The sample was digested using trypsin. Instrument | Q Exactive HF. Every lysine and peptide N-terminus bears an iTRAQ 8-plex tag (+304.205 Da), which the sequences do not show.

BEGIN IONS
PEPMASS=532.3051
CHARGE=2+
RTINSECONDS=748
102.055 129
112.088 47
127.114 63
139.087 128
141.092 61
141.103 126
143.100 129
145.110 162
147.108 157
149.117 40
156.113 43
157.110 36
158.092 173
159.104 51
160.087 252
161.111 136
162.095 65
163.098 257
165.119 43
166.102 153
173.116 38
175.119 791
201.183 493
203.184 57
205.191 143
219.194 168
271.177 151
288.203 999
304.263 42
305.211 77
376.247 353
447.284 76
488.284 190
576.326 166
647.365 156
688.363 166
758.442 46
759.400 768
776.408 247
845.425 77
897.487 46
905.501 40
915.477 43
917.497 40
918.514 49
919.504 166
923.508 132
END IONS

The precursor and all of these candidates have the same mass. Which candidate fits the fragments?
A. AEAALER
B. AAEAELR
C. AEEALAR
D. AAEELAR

B (AAEAELR).

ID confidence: 99%
Assigned peaks: imm E 102.055, imm R-NH3 112.088, y1-NH3 158.092, y1 175.119, y2-NH3 271.177, y2 288.203, whole tag 305.211, b1 376.247, b2 447.284, y4 488.284, b3 576.326, b4 647.365, y6 688.363, b5 776.408